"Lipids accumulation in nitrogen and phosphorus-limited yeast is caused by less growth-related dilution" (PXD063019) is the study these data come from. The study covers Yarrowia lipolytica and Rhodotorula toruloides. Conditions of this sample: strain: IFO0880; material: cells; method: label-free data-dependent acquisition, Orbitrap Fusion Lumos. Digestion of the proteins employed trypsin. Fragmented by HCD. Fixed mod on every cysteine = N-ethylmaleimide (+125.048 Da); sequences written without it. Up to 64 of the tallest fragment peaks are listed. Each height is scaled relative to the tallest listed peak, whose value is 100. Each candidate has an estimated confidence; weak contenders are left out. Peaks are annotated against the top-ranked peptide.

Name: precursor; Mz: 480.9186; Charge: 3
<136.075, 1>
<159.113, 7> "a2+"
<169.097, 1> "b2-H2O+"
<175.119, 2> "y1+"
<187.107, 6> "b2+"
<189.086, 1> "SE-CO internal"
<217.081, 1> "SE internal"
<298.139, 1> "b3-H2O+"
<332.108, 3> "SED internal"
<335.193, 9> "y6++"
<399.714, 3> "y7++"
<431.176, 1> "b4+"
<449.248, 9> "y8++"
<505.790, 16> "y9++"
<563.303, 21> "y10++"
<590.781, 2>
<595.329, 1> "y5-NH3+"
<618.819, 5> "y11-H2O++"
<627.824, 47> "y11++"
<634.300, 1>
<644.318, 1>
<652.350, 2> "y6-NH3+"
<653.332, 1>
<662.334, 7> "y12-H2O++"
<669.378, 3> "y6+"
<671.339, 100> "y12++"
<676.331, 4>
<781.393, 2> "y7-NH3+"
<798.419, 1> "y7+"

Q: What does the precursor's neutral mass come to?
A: 1439.734 Da, which is the difference m/z − 1.00728 multiplied by 3.

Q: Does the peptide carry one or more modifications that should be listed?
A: No, nothing to report.

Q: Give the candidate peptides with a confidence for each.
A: VSEDIVEGPPSRR, probability 99%

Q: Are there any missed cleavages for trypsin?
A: 1, on the C-terminal side of R12.

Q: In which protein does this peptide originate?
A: DUF4110 domain-containing protein (AAT19DRAFT_11499, A0A2S9ZWY5, Rhodotorula toruloides), residues 73 to 85; number of other genes with the same peptide: 3.

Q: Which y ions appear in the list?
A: y1, y6, y7, y8, y9, y10, y11 and y12.

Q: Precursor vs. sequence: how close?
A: The expected m/z is 480.9196, making the error -2.0 ppm.